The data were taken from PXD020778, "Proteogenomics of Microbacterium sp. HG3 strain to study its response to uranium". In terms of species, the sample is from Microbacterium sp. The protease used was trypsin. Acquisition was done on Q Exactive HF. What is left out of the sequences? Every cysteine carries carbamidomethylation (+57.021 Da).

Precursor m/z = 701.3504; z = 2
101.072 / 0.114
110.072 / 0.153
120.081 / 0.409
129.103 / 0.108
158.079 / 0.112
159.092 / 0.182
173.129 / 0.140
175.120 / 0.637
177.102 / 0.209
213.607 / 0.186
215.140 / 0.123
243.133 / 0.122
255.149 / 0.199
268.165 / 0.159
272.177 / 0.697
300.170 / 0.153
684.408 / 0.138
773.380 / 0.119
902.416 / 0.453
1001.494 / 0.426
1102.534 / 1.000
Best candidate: WLTVETTHGAMR
Posterior probability: 90%
Modifications: none | Monoisotopic mass: 1400.6871 Da | Precursor error: -0.6 ppm | Cleavages seen: 5 of 11 | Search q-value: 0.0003 | Order taken from the database: W1-L2, T6-M11
Assigned peaks: {"H immonium": 110.07, "W immonium": 159.09, "y1": 175.12, "LT internal": 215.14, "a2": 272.18, "b2": 300.17, "y7": 773.38, "y8": 902.42, "y9": 1001.49, "y10": 1102.53}